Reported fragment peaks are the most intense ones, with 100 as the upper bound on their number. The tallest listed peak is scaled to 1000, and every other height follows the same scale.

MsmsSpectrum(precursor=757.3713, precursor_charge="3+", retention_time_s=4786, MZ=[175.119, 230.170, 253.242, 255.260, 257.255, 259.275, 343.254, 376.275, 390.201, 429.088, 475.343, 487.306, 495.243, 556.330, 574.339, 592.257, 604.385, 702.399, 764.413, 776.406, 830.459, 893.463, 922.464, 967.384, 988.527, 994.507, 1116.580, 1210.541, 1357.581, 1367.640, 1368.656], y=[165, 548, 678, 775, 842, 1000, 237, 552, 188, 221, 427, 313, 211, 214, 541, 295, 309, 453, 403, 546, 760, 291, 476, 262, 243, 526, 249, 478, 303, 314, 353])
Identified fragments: b6 = 830.459 | y1 = 376.275 | intact tag = 230.170 | b4 = 574.339 | y6 = 994.507 | b5 = 702.399 | y2 = 475.343 | y4 = 764.413 | b3 = 487.306 | y3 = 604.385 | y5 = 893.463 | b9 = 1116.580 | b8 = 988.527 | b1 = 343.254 | b4-H2O = 556.330
Top candidate: (tmt)-LSGSQQTGQC(cam)TEC(cam)EVK(tmt) (0.90)
PTMs: a TMT 6/10/11-plex tag on the N-terminus, carbamidomethylation on C10, carbamidomethylation on C13 and a TMT 6/10/11-plex tag on K16 | Molecular formula: C86[13C]8H158N24[15N]2O34S2 | Calculated mass: 2269.1084 Da | Error: -7.2 ppm | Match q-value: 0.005 | Protein match: Uncharacterized protein (MGAL_10B054671, A0A8B6E647) | Organism: Mytilus galloprovincialis | Measured neutral mass: 2269.092 Da | Order taken from the database: S2-G3, T7-G8

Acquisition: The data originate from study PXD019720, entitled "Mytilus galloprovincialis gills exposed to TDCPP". This sample is of Mytilus galloprovincialis origin. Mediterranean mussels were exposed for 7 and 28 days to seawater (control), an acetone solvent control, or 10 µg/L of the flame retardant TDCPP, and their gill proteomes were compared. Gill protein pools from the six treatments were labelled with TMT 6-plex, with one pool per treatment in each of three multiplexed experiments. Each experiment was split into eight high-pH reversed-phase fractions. For digestion, trypsin was used. The instrument used was LTQ Orbitrap Elite.